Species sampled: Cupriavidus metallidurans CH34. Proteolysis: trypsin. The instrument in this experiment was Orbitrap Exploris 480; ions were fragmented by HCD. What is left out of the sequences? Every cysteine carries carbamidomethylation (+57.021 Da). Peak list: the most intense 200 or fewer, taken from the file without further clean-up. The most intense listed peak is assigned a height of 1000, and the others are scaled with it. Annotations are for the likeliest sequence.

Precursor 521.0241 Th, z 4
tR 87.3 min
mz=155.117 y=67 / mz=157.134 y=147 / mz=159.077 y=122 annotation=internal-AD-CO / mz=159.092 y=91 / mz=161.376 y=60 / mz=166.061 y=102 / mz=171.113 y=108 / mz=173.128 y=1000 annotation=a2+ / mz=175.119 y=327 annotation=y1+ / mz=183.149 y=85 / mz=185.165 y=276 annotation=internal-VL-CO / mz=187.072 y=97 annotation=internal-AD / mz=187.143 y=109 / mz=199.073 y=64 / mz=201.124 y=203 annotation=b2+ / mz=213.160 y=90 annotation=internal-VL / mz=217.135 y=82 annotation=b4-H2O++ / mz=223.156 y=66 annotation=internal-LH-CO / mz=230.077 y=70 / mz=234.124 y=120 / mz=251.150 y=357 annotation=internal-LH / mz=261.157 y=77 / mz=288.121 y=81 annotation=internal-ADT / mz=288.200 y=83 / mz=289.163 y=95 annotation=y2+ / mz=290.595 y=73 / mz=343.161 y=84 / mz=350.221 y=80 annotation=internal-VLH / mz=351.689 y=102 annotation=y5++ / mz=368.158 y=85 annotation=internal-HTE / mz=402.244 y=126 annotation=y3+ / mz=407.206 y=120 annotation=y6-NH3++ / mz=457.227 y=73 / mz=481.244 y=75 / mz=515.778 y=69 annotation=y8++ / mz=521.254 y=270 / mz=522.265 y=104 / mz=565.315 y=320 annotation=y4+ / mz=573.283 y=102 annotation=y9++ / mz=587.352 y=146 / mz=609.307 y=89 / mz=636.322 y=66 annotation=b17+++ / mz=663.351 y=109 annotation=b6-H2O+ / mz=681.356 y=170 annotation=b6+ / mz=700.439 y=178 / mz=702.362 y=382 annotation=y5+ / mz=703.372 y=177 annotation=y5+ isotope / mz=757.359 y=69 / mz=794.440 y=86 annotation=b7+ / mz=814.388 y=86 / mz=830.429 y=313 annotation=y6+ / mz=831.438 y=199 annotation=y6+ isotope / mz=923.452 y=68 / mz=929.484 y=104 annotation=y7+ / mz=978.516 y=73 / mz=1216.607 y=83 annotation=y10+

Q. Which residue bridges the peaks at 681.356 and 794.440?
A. Spacing 113.084 -> leucine or isoleucine (L/I), residue mass 113.084.

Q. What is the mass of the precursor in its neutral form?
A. (m/z − 1.00728) × 4 = 2080.067 Da.

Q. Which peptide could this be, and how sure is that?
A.
* TVLHTELAADTVQHYLNR - very strong

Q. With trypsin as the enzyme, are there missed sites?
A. No, none.

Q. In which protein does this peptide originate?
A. RNA polymerase sigma factor RpoS (rpoS, Q1LLI2), residues 103 to 120.